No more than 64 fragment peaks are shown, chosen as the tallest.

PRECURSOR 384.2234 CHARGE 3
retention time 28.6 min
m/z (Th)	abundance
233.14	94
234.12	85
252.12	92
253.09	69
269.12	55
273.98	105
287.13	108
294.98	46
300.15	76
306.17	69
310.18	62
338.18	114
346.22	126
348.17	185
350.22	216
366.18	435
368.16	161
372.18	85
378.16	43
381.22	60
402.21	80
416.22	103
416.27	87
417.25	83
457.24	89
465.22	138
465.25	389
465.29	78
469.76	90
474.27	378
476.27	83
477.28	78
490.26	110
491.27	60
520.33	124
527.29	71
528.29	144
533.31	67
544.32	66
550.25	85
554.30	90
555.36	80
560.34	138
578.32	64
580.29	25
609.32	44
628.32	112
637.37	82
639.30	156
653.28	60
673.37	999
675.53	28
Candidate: VIHDLVGIER (confidence 99%)
Chemical formula: C51H87N15O15
Error: -1.9 ppm
Cleavages seen: 6 of 9
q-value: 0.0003
From protein: Glyceraldehyde 3-phosphate dehydrogenase (CCNA_03358, A0A0H3CEP3)
Species: Caulobacter vibrioides
Measured neutral mass: 1149.648 Da
Order taken from the database: V1-I2, I8-R10
Fragment matches: int IHD 366.18, b4 465.25, y4 474.27, b3 350.22, y2-NH3 287.13, y8(2+) 469.76, y4-NH3 457.24, y3 417.25, b5 578.32

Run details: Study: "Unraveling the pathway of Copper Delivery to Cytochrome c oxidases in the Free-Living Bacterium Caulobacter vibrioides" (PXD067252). Sample from Caulobacter vibrioides NA1000. Experimental condition: strain: NA1000; material: whole cells. Digest: trypsin. Instrument used: timsTOF Pro.